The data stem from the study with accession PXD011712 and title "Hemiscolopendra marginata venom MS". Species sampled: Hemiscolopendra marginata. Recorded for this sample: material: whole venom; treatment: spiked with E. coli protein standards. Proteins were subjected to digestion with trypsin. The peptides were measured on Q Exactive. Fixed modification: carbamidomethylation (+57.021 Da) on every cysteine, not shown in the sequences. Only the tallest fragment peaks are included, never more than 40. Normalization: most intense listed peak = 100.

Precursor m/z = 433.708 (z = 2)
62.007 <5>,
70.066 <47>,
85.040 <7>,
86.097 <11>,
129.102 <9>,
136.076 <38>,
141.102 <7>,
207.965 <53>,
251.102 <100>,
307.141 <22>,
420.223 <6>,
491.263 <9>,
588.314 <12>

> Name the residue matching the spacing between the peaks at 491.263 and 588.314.
Peak-to-peak difference 97.051; matches proline (P), residue mass 97.053.

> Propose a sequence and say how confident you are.
DYPALCK (firm, 99%)

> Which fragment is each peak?
a2 251.102 | imm P 70.066 | imm Y 136.076 | y2 307.141 | y5 588.314 | imm L/I 86.097 | y1-H2O 129.102 | y4 491.263 | y3 420.223

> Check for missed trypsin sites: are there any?
Missed cleavages: none.

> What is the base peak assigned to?
m/z 251.102, ion a2, the first 2 residues (DY), charge 1+, minus CO.